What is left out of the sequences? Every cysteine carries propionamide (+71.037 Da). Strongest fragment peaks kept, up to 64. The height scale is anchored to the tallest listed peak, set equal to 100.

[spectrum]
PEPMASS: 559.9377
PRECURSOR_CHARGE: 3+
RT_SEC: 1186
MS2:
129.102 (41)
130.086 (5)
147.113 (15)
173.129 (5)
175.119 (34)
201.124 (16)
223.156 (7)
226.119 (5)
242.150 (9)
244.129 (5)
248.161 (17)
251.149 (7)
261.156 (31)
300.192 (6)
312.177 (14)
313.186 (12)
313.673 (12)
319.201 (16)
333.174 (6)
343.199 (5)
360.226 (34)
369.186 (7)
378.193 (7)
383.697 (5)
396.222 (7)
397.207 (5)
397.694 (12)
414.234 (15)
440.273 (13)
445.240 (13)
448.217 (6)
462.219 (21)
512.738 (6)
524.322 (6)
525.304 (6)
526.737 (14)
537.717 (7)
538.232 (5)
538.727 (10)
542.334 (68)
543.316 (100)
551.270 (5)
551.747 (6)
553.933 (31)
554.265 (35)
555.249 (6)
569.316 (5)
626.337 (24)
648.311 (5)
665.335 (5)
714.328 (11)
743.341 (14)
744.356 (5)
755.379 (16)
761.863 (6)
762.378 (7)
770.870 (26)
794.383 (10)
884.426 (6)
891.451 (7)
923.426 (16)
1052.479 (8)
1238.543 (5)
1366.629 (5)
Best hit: HLREEEEEGEKHR
Chance of being right: 0.99
Precursor error: +2.7 ppm; Backbone bonds with an ion: 10 of 12; Measured neutral mass: 1676.791 Da; Residues the ladder does not order: R3-E5
Ions assigned: y1 at 175.12, y2 at 312.18, y3 at 440.27, y4 at 569.32, y5 at 626.34, y5^2+ at 313.67, y6 at 755.38, y6^2+ at 378.19, y7 at 884.43, y11^2+ at 714.33, y12^2+ at 770.87, b2 at 251.15, b5 at 665.34, b5^2+ at 333.17, b6 at 794.38, b6^2+ at 397.69, b7 at 923.43, b7^2+ at 462.22, b8 at 1052.48, b8^2+ at 526.74, b9^2+ at 555.25, b10 at 1238.54, b11 at 1366.63, y6-H2O^2+ at 369.19, y12-H2O^2+ at 761.86, b5-NH3 at 648.31, b12-H2O^2+ at 743.34, a2 at 223.16, p-H2O^3+ at 553.93, p-NH3^3+ at 554.27

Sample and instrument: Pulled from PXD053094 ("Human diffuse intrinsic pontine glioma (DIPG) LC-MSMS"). Sample from Homo sapiens. Conditions of this sample: material: anti-Flag immunoprecipitate from whole-cell lysate; extract: Flag affinity pull-down, SDS-PAGE gel bands. The peptides come from proteins digested with trypsin. The mass spectrometer used was Q Exactive HF, with HCD as the fragmentation method.